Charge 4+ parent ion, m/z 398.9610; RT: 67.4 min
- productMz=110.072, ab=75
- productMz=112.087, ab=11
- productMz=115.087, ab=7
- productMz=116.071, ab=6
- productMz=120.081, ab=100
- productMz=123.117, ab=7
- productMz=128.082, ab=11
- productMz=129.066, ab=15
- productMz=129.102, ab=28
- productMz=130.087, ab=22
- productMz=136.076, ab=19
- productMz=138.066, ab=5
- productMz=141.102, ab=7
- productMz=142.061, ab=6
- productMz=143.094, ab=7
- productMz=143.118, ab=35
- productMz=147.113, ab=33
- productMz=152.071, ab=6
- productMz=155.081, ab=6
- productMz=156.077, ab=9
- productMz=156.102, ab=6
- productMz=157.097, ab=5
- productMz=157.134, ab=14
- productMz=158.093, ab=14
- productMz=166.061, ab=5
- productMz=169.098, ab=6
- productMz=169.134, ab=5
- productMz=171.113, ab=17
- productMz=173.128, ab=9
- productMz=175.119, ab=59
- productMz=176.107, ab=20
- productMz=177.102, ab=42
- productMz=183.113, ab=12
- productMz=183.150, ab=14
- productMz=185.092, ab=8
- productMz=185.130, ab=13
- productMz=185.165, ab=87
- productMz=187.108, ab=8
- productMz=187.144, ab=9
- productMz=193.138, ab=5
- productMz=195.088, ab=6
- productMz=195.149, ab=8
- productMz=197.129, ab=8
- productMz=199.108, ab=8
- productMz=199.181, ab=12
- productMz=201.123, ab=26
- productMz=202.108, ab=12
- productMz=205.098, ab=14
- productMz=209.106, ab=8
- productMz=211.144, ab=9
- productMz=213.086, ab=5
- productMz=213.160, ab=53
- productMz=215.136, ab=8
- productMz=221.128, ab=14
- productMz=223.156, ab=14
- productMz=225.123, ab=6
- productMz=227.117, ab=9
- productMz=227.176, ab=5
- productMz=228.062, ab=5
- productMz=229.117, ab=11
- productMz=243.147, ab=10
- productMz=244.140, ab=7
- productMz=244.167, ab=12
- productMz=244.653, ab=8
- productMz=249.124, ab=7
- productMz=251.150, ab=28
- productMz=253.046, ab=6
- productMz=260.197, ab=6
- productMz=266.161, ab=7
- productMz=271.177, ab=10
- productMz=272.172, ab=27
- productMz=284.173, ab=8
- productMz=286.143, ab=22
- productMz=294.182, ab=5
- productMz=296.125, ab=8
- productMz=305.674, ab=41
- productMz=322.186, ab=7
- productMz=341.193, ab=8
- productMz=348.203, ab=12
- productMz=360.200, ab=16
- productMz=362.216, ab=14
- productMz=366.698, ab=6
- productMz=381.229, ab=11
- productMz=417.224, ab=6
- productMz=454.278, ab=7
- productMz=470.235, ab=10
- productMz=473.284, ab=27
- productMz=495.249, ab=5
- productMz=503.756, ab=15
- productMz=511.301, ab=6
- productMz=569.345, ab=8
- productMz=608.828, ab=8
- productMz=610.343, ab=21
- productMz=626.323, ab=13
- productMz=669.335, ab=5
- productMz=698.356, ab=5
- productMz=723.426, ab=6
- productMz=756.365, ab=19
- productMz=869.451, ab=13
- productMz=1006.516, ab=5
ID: AGFTPLHLSAQEGHK (secure)
PTMs: none | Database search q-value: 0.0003 | Observed mass: 1591.815 Da
Peak annotations: 110.072 = Imm-H | 120.081 = Imm-F | 129.066 = b2 | 129.102 = y1-H2O | 130.087 = y1-NH3 | 147.113 = y1 | 266.161 = y2-H2O | 284.173 = y2 | 341.193 = y3 | 348.203 = PLH internal | 470.235 = y4 | 495.249 = y9-NH3++ | 503.756 = y9++ | 608.828 = y11++ | 669.335 = y6 | 756.365 = y7 | 869.451 = y8 | 1006.516 = y9

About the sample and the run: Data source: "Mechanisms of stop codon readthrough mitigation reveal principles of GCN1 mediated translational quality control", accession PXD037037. Species in the dataset: Caenorhabditis elegans and Homo sapiens. Peptides were produced with trypsin as the protease. Fragment spectra were generated by HCD and measured on Q Exactive HF.